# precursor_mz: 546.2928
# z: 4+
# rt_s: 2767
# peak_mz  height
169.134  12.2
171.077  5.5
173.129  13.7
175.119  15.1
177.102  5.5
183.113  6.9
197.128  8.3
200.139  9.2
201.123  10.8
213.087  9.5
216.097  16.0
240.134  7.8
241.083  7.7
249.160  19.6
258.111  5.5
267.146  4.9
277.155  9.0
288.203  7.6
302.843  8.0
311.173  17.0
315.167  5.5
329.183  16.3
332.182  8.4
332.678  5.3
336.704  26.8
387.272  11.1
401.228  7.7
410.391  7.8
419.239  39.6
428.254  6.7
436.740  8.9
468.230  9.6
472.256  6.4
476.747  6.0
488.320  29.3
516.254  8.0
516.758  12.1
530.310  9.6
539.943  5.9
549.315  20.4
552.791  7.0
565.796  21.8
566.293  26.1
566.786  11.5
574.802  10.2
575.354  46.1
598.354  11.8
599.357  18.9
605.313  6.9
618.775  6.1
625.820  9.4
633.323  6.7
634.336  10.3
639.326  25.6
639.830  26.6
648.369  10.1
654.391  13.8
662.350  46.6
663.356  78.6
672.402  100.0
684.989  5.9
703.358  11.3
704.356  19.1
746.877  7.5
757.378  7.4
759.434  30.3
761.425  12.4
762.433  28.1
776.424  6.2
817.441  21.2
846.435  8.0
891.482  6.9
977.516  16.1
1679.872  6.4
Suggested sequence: QEEKPKPDPVFQSPSTVLR (prob. 99%)
Mods: none
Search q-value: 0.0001
From protein: Eukaryotic translation initiation factor 4 gamma 3 (Eif4g3, Q80XI3)
Residues: 218-236
Species: Mus musculus
Precursor neutral mass: 2181.142 Da
Ions assigned: y6 at 672.402, y5 at 575.354, y7 at 759.434, y4 at 488.320, y6 2+ at 336.704, b11-NH3 2+ at 639.830, b10-NH3 2+ at 566.293, b11-H2O 2+ at 639.326, b10-H2O 2+ at 565.796, int(QS) at 216.097, y1 at 175.119, y6-H2O at 654.391, int(TV-CO) at 173.129, int(PV-CO) at 169.134, b9-NH3 2+ at 516.758, b12-H2O 2+ at 703.358, y3 at 387.272, int(TV) at 201.123, b10 2+ at 574.802, b8-NH3 2+ at 468.230, int(PD) at 213.087, int(PV) at 197.128, b9-H2O 2+ at 516.254, b2-NH3 at 241.083, y2 at 288.203, b13-H2O 2+ at 746.877, int(TV-H2O) at 183.113, int(PVFQ) at 472.256, b8 2+ at 476.747, b2 at 258.111

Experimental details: Organism(s): Mus musculus. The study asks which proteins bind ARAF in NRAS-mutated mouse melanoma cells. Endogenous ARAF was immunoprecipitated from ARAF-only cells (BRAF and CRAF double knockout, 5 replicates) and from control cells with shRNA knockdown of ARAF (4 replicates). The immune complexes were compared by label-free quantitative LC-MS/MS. Proteins were cut into peptides with trypsin. Mass spectrometer Q Exactive HF-X, fragmentation HCD.